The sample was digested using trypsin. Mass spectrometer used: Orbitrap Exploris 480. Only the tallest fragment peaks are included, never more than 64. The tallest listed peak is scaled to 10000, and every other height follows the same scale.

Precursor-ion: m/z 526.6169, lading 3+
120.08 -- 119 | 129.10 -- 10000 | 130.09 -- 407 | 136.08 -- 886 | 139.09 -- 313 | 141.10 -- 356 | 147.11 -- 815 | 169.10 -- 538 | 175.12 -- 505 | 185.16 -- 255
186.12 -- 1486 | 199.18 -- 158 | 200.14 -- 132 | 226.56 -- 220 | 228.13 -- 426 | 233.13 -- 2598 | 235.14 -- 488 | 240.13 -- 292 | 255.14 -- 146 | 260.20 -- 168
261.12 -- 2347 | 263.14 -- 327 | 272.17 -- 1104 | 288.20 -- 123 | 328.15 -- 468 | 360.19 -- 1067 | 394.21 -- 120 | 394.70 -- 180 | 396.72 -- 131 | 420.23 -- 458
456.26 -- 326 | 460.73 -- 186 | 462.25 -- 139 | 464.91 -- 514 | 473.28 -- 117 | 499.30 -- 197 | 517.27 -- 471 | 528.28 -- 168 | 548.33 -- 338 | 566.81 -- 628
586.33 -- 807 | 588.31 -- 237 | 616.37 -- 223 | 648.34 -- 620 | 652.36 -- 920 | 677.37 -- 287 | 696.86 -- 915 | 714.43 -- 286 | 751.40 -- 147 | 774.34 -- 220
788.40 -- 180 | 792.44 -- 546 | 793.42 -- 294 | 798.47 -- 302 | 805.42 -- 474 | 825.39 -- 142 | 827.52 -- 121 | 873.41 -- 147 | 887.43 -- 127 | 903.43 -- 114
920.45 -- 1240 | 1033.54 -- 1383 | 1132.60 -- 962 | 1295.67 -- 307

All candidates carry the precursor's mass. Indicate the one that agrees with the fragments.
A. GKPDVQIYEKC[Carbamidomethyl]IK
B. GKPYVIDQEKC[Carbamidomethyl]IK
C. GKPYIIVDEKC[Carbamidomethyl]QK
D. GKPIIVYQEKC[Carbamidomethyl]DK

Chosen: B (GKPYVIDQEKC[Carbamidomethyl]IK).

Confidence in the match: 99%
Assigned peaks:
- 129.10: y1-18
- 130.09: y1-17
- 136.08: imm(Y)
- 147.11: y1
- 169.10: b2-17
- 186.12: b2
- 260.20: y2
- 360.19: internal-PYV
- 394.21: y6-18(2+)
- 394.70: y6-17(2+)
- 420.23: y3
- 460.73: y7(2+)
- 464.91: y11(3+)
- 473.28: internal-PYVI
- 517.27: y8(2+)
- 528.28: b5-17
- 548.33: y4
- 566.81: y9(2+)
- 648.34: y10(2+)
- 677.37: y5
- 696.86: y11(2+)
- 788.40: y6-17
- 805.42: y6
- 903.43: y7-17
- 920.45: y7
- 1033.54: y8
- 1132.60: y9
- 1295.67: y10